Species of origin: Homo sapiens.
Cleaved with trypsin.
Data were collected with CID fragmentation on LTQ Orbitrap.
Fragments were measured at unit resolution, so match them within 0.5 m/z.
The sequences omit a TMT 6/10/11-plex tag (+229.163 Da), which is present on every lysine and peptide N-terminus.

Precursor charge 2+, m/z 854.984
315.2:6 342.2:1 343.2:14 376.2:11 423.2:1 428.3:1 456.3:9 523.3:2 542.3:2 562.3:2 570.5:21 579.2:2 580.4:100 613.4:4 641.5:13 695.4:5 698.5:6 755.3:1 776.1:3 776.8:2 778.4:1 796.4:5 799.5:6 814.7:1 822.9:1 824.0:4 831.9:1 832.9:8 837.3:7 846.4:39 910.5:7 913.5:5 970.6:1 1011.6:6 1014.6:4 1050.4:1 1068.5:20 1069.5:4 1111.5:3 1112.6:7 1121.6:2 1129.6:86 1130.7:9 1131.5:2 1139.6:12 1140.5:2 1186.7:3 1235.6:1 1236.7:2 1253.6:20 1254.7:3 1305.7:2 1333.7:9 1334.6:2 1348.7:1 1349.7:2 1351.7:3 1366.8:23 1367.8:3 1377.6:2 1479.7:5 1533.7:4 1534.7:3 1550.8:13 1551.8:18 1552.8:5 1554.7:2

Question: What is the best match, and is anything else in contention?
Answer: ILNAGTNTDGFK
Conf.: 0.99

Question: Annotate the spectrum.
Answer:
376.2,y1
523.3,y2
580.4,y3
695.4,y4
796.4,y5
910.5,y6
1011.6,y7
1068.5,y8
1139.6,y9
1253.6,y10
1366.8,y11
343.2,b1
456.3,b2
641.5,b4
698.5,b5
799.5,b6
913.5,b7
1014.6,b8
1129.6,b9
1186.7,b10
1333.7,b11
562.3,y3-18
1121.6,y9-18
1235.6,y10-18
1236.7,y10-17
1348.7,y11-18
1349.7,y11-17
1111.5,b9-18
1112.6,b9-17
315.2,a1
428.3,a2
542.3,a3
613.4,a4
570.5,b3 or y9^2
846.4,precursor-18^2
1069.5,y8 isotope
1130.7,b9 isotope
1140.5,y9 isotope
1254.7,y10 isotope
1334.6,b11 isotope
1367.8,y11 isotope

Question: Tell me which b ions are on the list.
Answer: b1, b2, b4, b5, b6, b7, b8, b9, b10 and b11.